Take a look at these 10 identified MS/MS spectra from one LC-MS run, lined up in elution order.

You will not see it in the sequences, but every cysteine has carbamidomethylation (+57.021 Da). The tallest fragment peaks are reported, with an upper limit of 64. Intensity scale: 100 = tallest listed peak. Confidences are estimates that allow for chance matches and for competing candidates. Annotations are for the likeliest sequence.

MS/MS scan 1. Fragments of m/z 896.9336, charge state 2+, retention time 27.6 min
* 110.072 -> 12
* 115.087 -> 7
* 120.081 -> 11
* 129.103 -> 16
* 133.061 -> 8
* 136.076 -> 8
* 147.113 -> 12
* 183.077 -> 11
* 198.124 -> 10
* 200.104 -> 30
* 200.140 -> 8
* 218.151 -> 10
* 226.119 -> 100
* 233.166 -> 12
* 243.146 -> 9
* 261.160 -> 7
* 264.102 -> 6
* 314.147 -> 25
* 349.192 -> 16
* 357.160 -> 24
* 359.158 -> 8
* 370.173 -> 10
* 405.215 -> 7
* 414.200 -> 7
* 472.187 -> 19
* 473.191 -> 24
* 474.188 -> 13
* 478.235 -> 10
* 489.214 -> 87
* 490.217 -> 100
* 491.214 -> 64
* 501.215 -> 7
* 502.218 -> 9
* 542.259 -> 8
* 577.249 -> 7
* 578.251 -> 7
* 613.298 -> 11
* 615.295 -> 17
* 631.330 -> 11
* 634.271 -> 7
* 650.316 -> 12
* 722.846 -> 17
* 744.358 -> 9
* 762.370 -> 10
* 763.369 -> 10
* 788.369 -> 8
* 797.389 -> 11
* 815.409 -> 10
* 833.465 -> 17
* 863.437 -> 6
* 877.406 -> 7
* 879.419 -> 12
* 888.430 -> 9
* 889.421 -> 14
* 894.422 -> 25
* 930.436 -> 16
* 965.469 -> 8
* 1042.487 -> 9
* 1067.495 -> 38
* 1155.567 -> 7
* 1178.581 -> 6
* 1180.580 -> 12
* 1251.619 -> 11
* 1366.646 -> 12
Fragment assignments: {"147.113": "y1 +K", "218.151": "y2 +A", "349.192": "y3 +M", "478.235": "y4 +E", "615.295": "y5 +H", "815.409": "y7 +TV", "930.436": "y8 +D", "1067.495": "y9 +H", "1180.580": "y10 +I", "1251.619": "y11 +A", "1366.646": "y12 +D", "797.389": "y14²⁺ +NL", "200.104": "b2 +AQ", "314.147": "b3 +N", "542.259": "b5 +LD", "613.298": "b6 +A", "863.437": "b8 +IH", "1178.581": "b11 +DTV", "722.846": "b13²⁺ +HE", "788.369": "b14²⁺ +M", "129.103": "y1-H2O", "200.140": "y2-H2O", "183.077": "b2-NH3", "888.430": "precursor-NH3²⁺", "414.200": "internal-NLDA", "110.072": "immonium H"}
Putative IDs:
1. AQNLDAIHDTVHEMAK	99%
Modifications: none | Backbone bonds with an ion: 13 of 15 | Observed mass: 1791.853 Da

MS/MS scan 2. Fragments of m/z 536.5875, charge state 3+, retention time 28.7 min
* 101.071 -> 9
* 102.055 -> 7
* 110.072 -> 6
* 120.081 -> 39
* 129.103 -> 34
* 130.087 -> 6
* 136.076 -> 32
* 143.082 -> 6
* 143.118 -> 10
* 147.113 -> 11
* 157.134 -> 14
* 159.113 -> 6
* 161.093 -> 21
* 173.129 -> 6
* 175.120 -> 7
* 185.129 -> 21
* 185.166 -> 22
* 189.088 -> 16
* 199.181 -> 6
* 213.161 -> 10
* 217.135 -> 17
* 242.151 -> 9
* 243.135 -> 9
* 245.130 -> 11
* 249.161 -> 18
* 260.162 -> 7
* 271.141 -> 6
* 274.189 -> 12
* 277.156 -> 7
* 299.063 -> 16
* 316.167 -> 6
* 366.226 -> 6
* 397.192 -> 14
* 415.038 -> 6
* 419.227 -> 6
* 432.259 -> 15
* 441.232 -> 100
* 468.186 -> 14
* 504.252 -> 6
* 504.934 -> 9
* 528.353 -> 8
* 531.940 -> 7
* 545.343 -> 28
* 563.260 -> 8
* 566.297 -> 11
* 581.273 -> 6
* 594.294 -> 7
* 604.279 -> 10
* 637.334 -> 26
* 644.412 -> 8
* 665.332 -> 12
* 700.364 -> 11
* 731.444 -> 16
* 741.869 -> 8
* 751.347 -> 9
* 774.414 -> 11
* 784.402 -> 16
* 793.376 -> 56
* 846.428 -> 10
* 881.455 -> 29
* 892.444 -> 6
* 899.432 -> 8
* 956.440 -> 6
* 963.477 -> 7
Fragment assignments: {"147.113": "y1 +K", "594.294": "y5", "665.332": "y6 +A", "899.432": "y8 +SF", "468.186": "b4", "581.273": "b5 +I", "129.103": "y1-H2O", "130.087": "y1-NH3", "563.260": "b5-H2O", "101.071": "immonium Q", "102.055": "immonium E", "110.072": "immonium H", "120.081": "immonium F"}
Putative IDs:
1. HENSIQSFATSMQK	90%
Modifications: none | Backbone bonds with an ion: 6 of 13 | Observed mass: 1606.741 Da
Apparently also in the isolation window: TSPFAFTGNK/2 at m/z 535.27, with b2 189.088, y4 419.227, y5 566.297, y6 637.334, y7 784.402, y8 881.455

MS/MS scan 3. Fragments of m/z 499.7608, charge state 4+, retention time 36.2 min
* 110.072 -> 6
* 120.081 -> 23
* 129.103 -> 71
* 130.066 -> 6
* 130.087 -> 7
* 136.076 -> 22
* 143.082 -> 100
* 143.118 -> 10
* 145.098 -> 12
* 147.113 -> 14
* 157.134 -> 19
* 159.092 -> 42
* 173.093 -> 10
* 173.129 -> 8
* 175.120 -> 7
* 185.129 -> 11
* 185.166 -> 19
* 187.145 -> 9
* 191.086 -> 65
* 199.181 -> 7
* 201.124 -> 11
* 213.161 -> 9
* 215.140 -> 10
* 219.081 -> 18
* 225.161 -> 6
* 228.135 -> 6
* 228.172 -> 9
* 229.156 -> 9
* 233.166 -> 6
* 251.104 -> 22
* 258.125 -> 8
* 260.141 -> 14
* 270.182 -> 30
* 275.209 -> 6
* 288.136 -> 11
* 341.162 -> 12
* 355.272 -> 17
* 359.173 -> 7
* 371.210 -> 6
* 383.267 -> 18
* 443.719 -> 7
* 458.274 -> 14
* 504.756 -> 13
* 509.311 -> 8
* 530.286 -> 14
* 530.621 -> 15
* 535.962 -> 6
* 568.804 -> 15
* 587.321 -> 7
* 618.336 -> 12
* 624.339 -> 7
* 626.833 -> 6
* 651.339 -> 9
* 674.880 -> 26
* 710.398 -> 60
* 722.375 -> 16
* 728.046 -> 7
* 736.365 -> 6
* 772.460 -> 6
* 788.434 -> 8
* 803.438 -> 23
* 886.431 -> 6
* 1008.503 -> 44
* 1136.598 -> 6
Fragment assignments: {"147.113": "y1 +K", "275.209": "y2 +K", "509.311": "y4 +AY", "624.339": "y5 +D", "1008.503": "y9", "504.756": "y9²⁺", "1136.598": "y10 +K", "568.804": "y10²⁺", "618.336": "y11²⁺ +V", "674.880": "y12²⁺ +L", "710.398": "y13²⁺ +A", "803.438": "y14²⁺ +W", "535.962": "y14³⁺", "219.081": "b2 +SM", "651.339": "b12²⁺", "129.103": "y1-H2O", "130.087": "y1-NH3", "191.086": "a2", "341.162": "internal-ATW-H2O", "359.173": "internal-ATW", "371.210": "internal-WAL", "136.076": "immonium Y", "159.092": "immonium W"}
Putative IDs:
1. SMATWALVKPESADAYKK	99%
Modifications: none | Backbone bonds with an ion: 12 of 17 | Observed mass: 1995.014 Da

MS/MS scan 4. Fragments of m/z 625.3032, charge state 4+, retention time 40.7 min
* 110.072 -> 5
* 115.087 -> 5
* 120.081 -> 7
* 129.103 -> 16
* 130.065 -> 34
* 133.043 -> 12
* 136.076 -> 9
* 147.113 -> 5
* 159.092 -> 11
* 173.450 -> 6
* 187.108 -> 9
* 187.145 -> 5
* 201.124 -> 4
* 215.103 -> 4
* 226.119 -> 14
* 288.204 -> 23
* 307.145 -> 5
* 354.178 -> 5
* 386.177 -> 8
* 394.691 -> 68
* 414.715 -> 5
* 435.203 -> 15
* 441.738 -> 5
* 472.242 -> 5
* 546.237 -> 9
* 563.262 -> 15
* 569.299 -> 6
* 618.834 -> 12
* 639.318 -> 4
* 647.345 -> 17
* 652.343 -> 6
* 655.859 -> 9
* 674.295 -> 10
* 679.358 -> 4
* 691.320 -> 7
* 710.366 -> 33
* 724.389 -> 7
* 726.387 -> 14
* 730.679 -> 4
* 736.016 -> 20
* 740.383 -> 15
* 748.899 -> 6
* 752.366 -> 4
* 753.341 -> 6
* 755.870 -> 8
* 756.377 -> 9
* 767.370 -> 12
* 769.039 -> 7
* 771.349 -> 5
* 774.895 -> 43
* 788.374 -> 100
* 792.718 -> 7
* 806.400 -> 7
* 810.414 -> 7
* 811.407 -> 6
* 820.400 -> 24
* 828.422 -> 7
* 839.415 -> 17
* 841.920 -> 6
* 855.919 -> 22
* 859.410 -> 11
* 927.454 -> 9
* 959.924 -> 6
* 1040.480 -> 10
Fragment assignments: {"147.113": "y1 +K", "307.145": "y2 +C", "435.203": "y4 +GA", "563.262": "y5 +Q", "691.320": "y6 +Q", "788.374": "y7 +P", "394.691": "y7²⁺", "859.410": "y8 +A", "472.242": "b4", "569.299": "b11²⁺", "618.834": "b12²⁺ +V", "647.345": "b13²⁺ +G", "740.383": "b14²⁺ +W", "820.400": "b15²⁺ +C", "855.919": "b16²⁺ +A", "129.103": "y1-H2O", "546.237": "y5-NH3", "674.295": "y6-NH3", "771.349": "y7-NH3", "386.177": "y7-NH3²⁺", "201.124": "a2", "226.119": "internal-PQ", "354.178": "internal-PQQ", "110.072": "immonium H", "133.043": "immonium C(cam)", "159.092": "immonium W"}
Putative IDs:
1. EVKDISGLTHGVGWCAPQQGACK	99%
Modifications: only the fixed ones | Backbone bonds with an ion: 12 of 22 | Observed mass: 2497.184 Da

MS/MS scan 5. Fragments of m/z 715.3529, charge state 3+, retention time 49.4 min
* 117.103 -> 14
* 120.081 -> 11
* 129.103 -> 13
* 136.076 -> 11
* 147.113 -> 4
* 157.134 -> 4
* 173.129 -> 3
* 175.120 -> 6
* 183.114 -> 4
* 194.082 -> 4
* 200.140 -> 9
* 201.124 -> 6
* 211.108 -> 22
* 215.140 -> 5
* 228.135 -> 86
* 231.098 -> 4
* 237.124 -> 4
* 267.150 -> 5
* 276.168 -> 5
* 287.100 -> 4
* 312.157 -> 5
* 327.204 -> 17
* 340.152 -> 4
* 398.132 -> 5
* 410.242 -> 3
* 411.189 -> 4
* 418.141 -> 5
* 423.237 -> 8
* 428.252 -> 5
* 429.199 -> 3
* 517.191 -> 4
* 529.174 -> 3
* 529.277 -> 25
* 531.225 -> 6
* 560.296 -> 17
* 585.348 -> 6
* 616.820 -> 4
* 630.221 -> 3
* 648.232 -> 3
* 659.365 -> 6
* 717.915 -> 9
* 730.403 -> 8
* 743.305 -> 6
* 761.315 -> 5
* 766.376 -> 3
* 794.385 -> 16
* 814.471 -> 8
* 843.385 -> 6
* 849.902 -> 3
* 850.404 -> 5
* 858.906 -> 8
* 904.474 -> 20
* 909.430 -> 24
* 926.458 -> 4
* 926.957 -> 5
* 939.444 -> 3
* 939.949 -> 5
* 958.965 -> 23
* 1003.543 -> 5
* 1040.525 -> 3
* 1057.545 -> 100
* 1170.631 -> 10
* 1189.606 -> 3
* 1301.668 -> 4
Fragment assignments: {"175.120": "y1 +R", "276.168": "y2 +T", "423.237": "y3 +F", "560.296": "y4 +H", "659.365": "y5 +V", "730.403": "y6 +A", "1057.545": "y9 +PTE", "529.277": "y9²⁺", "1170.631": "y10 +L", "1301.668": "y11 +M", "794.385": "y15²⁺", "858.906": "y16²⁺ +E", "909.430": "y17²⁺ +T", "958.965": "y18²⁺ +V", "228.135": "b2 +VQ", "327.204": "b3 +V", "428.252": "b4 +T", "843.385": "b9", "1040.525": "y9-NH3", "849.902": "y16-H2O²⁺", "211.108": "b2-NH3", "410.242": "b4-H2O", "200.140": "a2", "173.129": "internal-VT-CO", "183.114": "internal-VT-H2O", "201.124": "internal-VT", "231.098": "internal-TE", "287.100": "internal-GGGD", "120.081": "immonium F", "850.404": "y16-H2O²⁺ M+1"}
Putative IDs:
1. VQVTEGGGDMLPTEAVHFTR	99%
Modifications: none | Backbone bonds with an ion: 13 of 19 | Observed mass: 2143.037 Da

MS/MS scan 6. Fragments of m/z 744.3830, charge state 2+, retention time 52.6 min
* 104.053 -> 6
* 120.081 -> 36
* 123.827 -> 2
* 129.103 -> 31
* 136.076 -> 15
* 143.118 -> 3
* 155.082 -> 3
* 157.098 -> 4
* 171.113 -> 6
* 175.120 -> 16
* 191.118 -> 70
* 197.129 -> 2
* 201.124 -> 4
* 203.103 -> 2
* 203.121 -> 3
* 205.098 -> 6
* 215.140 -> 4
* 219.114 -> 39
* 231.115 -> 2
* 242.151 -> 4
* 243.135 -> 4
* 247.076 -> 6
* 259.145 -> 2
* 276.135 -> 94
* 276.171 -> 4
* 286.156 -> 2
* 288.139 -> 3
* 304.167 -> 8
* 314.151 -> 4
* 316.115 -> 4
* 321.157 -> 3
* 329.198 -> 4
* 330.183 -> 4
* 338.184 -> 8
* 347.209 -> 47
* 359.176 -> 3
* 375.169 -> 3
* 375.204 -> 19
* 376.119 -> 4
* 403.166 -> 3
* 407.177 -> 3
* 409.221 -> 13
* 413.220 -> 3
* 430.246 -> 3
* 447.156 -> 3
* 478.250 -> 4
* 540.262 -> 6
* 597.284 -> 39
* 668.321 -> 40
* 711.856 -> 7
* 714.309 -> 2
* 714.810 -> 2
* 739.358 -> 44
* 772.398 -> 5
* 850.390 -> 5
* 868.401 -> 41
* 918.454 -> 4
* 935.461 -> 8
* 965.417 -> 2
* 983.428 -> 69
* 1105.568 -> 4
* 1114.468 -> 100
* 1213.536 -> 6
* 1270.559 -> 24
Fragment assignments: {"175.120": "y1 +R", "304.167": "y2 +E", "375.204": "y3 +A", "918.454": "y8", "243.135": "b2 +LE", "286.156": "y2-H2O", "215.140": "a2"}
Putative IDs:
1. LELDVSDEVLAER	90%
Modifications: none | Backbone bonds with an ion: 5 of 12 | Observed mass: 1486.751 Da
Apparently also in the isolation window: AFGVMDEAAGMAYR/2 at m/z 744.83, with b2 219.114, b3 276.135, y2 338.184, y3 409.221, y4 540.262, y5 597.284, y6 668.321, y7 739.358, y8 868.401, y9 983.428, y10 1114.468, y11 1213.536, y12 1270.559

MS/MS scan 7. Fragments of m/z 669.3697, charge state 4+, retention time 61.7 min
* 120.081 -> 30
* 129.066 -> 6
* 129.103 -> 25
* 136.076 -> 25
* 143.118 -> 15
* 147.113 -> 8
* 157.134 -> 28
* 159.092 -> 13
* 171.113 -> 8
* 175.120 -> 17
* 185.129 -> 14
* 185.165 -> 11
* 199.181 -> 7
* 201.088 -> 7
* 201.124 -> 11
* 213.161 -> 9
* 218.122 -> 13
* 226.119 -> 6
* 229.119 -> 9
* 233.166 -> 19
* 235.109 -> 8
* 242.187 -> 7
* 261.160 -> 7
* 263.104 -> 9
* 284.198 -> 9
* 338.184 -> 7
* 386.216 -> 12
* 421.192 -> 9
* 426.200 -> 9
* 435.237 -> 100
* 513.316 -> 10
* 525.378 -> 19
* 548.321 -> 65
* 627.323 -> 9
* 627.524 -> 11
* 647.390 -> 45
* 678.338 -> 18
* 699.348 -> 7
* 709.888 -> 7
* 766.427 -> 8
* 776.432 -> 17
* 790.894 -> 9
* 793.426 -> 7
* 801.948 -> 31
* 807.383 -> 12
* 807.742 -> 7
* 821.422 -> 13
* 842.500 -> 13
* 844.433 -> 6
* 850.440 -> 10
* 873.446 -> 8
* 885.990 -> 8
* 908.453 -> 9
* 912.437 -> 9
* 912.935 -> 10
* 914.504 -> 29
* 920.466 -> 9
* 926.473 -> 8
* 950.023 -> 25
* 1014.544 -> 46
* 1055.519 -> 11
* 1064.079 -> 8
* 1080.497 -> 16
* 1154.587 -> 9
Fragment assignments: {"175.120": "y1 +R", "338.184": "y2 +Y", "435.237": "y3 +P", "218.122": "y3²⁺", "548.321": "y4 +L", "647.390": "y5 +V", "776.432": "y6 +E", "171.113": "b2 +AV", "284.198": "b3 +I", "525.378": "b5 +KL", "709.888": "b13²⁺", "766.427": "b14²⁺ +I", "801.948": "b15²⁺ +A", "885.990": "b17²⁺ +PA", "914.504": "b18²⁺ +G", "950.023": "b19²⁺ +A", "1014.544": "b20²⁺ +E", "1064.079": "b21²⁺ +V", "143.118": "a2", "129.066": "internal-AG", "157.134": "internal-IA-CO", "185.129": "internal-IA", "185.165": "internal-VI-CO", "201.088": "internal-AE", "201.124": "internal-EV-CO", "213.161": "internal-VI", "226.119": "internal-PAG", "229.119": "internal-EV", "242.187": "internal-IK", "426.200": "internal-PAGAE", "136.076": "immonium Y"}
Putative IDs:
1. AVIKLPDNITTDHIAPAGAEVLPYR	99%
Modifications: none | Backbone bonds with an ion: 14 of 24 | Observed mass: 2673.450 Da

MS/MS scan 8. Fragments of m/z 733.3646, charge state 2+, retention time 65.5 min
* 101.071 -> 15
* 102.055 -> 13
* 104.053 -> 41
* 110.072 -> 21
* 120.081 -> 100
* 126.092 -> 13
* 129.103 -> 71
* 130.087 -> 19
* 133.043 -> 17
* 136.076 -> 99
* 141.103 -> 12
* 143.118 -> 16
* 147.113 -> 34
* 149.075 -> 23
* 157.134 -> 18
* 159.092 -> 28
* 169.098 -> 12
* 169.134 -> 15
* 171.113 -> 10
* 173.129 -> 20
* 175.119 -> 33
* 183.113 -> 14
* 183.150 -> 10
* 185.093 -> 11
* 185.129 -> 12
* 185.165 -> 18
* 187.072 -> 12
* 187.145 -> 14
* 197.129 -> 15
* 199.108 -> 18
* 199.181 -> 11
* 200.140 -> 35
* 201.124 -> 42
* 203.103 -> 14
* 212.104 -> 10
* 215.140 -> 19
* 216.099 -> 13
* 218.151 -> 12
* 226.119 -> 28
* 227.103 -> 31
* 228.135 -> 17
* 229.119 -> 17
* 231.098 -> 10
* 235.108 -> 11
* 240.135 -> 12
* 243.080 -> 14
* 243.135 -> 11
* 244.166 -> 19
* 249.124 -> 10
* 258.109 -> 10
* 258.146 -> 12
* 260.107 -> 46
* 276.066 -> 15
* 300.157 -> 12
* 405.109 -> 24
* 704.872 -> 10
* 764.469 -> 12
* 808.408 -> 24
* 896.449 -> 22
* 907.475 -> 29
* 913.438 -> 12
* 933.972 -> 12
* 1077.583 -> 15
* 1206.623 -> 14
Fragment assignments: {"147.113": "y1 +K", "218.151": "y2 +A", "808.408": "y7", "907.475": "y8 +V", "1077.583": "y10 +GL", "1206.623": "y11 +E", "260.107": "b2 +MQ", "129.103": "y1-H2O", "130.087": "y1-NH3", "200.140": "y2-H2O", "201.124": "y2-NH3", "243.080": "b2-NH3", "300.157": "internal-EGL", "101.071": "immonium Q", "102.055": "immonium E", "104.053": "immonium M"}
Putative IDs:
1. MQEGLVSLMQMAK	99%
Modifications: none | Backbone bonds with an ion: 6 of 12 | Observed mass: 1464.715 Da

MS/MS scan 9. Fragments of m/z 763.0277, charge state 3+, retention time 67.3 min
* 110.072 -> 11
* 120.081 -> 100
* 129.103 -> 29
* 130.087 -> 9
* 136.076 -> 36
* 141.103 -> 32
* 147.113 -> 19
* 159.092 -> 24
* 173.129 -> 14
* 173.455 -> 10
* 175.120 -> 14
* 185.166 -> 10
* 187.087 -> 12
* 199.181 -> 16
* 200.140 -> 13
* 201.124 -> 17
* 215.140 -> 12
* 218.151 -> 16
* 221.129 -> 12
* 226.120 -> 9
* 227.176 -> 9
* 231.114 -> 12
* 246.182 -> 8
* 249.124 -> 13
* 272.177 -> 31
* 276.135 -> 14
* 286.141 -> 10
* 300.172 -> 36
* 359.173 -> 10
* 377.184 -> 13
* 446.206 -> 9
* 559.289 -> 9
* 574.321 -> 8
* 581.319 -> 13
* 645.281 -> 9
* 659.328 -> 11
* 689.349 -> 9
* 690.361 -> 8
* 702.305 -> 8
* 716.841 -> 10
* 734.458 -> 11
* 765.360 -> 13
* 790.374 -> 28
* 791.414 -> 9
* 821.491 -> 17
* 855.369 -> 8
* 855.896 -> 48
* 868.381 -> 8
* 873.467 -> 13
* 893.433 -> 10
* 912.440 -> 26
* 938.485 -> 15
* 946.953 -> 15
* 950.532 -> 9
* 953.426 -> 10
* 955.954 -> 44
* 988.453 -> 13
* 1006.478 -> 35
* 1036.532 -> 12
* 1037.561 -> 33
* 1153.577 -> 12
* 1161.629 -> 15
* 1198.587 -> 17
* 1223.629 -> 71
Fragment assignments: {"147.113": "y1 +K", "218.151": "y2 +A", "690.361": "y6", "791.414": "y7 +T", "938.485": "y8 +F", "1153.577": "y10 +SQ", "855.896": "b15²⁺", "129.103": "y1-H2O", "130.087": "y1-NH3", "200.140": "y2-H2O", "201.124": "y2-NH3", "226.120": "internal-AGP", "359.173": "internal-QFT-H2O", "377.184": "internal-QFT", "110.072": "immonium H", "120.081": "immonium F", "136.076": "immonium Y"}
Putative IDs:
1. HNFYAGPSIM(ox)SQFTIEETAK	90%
Modifications: oxidation on M10 | Backbone bonds with an ion: 7 of 19 | Observed mass: 2286.061 Da

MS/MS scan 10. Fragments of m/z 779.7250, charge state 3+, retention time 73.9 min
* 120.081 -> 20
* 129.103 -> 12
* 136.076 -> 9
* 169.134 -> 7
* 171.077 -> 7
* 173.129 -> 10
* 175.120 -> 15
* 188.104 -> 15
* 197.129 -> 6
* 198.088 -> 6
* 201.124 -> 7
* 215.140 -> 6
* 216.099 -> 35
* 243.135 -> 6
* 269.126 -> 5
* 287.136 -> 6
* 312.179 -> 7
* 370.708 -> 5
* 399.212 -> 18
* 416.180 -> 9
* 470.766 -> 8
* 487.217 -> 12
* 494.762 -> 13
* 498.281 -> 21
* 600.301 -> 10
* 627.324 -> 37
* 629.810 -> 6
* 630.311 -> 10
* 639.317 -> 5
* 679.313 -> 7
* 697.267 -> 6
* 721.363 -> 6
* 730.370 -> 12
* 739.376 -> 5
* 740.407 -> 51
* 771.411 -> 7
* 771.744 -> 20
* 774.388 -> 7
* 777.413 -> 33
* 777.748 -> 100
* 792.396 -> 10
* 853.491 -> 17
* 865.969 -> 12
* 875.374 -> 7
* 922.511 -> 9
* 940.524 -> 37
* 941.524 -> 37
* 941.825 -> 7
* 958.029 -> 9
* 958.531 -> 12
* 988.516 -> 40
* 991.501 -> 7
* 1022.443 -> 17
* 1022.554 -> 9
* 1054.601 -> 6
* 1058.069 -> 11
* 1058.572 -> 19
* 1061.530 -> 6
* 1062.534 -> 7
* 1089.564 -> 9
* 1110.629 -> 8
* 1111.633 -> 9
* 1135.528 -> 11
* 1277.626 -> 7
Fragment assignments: {"679.313": "y6", "792.396": "y7 +L", "988.516": "y9 +PV", "494.762": "y9²⁺", "1089.564": "y10 +T", "875.374": "b7", "1022.443": "b8 +F", "1135.528": "b9 +I", "129.103": "y1-H2O", "774.388": "y7-H2O", "120.081": "immonium F", "136.076": "immonium Y"}
Putative IDs:
1. MNHYETVFILTPVLSDAQMK	90%
Modifications: none | Backbone bonds with an ion: 7 of 19 | Observed mass: 2336.153 Da

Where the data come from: Proteins extracted from anaerobic cultures, FASP trypsin digestion (30 kDa filters), desalted; 1 µg peptides on XSelect CSH C18 nanoLC, 90 min gradient, Orbitrap Fusion DDA, HCD MS2 at 30,000 resolution, 5 m/z isolation window. Proteins were cut into peptides with trypsin. The mass spectrometer used was Orbitrap Fusion Lumos, with HCD as the fragmentation method.